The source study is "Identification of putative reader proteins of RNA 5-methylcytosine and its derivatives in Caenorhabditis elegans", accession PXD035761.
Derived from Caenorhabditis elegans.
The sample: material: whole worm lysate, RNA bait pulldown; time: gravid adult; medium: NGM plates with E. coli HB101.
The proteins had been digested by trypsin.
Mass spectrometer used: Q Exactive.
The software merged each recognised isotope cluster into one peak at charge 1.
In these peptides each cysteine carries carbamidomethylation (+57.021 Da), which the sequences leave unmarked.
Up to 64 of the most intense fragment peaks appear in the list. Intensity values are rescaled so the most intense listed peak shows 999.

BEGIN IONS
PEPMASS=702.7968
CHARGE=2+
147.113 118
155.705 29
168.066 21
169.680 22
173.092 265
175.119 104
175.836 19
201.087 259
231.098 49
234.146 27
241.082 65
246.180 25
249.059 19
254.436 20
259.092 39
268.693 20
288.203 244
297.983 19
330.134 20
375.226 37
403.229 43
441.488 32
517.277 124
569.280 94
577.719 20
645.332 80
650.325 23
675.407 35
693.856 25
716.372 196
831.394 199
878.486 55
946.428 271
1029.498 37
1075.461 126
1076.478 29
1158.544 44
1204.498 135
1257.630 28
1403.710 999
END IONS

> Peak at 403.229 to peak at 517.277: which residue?
A gap of 114.048 fits asparagine (N), residue mass 114.043.

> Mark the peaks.
y_1 = 175.119, y_2 = 288.203, y_3 = 403.229, y_4 = 517.277, y_5 = 645.332, y_6 = 716.372, y_7 = 831.394, y_8 = 946.428, y_9 = 1075.461, y_10 = 1204.498, b_2 = 201.087, b_3 = 330.134, a_2 = 173.092, internal EE-CO = 231.098, internal EE-H2O = 241.082, internal EE = 259.092

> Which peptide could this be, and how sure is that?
{"AEEEDDAQNDIR": "99%"}

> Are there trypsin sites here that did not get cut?
None present.

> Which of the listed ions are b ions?
b2 and b3.

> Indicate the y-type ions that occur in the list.
y1, y2, y3, y4, y5, y6, y7, y8, y9 and y10.